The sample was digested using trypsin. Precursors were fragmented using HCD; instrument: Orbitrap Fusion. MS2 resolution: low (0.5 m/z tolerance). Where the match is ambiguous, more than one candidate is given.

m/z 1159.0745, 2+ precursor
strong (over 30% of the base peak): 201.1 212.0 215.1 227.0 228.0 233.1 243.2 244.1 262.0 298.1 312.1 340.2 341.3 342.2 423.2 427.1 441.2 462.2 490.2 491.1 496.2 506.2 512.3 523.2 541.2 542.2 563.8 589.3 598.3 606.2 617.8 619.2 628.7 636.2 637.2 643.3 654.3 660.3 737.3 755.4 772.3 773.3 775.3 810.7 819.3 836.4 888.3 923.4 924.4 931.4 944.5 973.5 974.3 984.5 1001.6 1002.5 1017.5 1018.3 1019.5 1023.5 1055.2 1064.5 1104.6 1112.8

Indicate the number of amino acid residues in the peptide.
The peptide is 21 residues long.

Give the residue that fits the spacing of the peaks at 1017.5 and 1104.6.
A difference of 87.1 is observed; it matches serine (S), residue mass 87.0.

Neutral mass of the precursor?
The calculation (m/z − 1.00728) × 2 returns 2316.134 Da.

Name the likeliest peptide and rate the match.
LSNPELTVFPDSLEDAVDIDK, high

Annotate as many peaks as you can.
201.1: b2, 262.0: y2, 298.1: b3-NH3, 490.2: y4, 523.2: b5-H2O, 541.2: b5, 589.3: y5, 636.2: b6-H2O, 654.3: b6, 660.3: y6, 737.3: b7-H2O, 755.4: b7, 775.3: y7, 836.4: b8-H2O, 984.5: b9-NH3, 1001.6: b9, 1017.5: y9, 1104.6: y10

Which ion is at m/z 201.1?
For m/z 201.1, the assignment is b2: the first 2 residues (LS), charge 1+.

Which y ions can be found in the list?
y2, y4, y5, y6, y7, y9 and y10.